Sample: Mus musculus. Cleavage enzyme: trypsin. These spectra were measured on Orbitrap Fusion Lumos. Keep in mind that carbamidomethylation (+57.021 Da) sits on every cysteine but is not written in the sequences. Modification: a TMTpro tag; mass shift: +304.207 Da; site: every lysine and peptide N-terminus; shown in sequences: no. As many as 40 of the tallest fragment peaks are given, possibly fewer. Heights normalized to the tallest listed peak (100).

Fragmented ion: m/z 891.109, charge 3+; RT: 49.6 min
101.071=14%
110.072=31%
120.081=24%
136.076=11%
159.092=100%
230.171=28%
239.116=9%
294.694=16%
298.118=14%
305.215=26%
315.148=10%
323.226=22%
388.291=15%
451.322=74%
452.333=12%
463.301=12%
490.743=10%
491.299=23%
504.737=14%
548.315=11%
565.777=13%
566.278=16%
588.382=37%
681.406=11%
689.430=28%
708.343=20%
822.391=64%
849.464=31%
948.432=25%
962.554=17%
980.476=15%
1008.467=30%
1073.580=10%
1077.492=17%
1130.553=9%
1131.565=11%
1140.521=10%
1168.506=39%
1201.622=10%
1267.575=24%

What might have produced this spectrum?
1. WGCNWCVWQQLCTHK	confident, 99%

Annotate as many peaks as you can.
{"101.071": "immonium Q", "110.072": "immonium H", "159.092": "immonium W", "239.116": "int TH", "294.694": "y2(2+)", "305.215": "intact tag", "315.148": "int WQ", "451.322": "y1", "463.301": "a1", "491.299": "b1", "548.315": "b2", "588.382": "y2", "689.430": "y3", "708.343": "b3", "822.391": "b4", "849.464": "y4", "962.554": "y5", "980.476": "a5", "1008.467": "b5", "1073.580": "y6-NH3", "1168.506": "b6", "1201.622": "y7-NH3", "1267.575": "b7"}